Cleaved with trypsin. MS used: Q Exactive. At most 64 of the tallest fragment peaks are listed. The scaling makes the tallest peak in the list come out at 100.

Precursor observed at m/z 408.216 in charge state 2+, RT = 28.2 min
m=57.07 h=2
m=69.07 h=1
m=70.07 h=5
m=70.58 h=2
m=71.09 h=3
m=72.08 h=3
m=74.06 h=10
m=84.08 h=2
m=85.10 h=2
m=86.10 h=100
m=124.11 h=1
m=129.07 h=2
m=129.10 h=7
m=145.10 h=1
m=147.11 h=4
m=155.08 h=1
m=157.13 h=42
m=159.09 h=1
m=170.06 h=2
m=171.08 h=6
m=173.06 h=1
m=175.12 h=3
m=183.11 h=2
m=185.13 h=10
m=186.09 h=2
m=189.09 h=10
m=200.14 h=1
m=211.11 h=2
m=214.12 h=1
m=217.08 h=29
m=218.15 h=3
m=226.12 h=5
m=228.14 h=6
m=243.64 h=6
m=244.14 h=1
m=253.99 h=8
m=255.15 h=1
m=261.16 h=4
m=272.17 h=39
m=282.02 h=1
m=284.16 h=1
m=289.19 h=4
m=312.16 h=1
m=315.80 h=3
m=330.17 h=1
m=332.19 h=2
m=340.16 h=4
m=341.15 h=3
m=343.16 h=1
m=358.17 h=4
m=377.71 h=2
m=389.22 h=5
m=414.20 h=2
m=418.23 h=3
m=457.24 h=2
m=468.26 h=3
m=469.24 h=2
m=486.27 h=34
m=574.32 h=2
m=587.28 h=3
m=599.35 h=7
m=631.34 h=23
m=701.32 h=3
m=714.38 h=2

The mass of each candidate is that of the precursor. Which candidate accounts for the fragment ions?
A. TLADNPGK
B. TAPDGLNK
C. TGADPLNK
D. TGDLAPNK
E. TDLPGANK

TDLPGANK, option E. Matched b and y ions by option: 2 for A, 3 for B, 3 for C, 3 for D and 10 for E.

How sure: near certain
Labelled peaks:
* 86.10 = L/I immonium
* 486.27 = y5+
* 217.08 = b2+
* 74.06 = a1+
* 189.09 = a2+
* 599.35 = y6+
* 129.10 = y1-H2O+
* 243.64 = y5++
* 389.22 = y4+
* 226.12 = internal PGA
* 70.07 = P immonium
* 261.16 = y2+
* 340.16 = internal PGAN
* 147.11 = y1+
* 129.07 = internal GA
* 469.24 = y5-NH3+
* 84.08 = K-NH3 immonium
* 714.38 = y7+
* 332.19 = y3+
* 186.09 = internal AN
* 330.17 = b3+
* 312.16 = b3-H2O+
* 155.08 = internal PG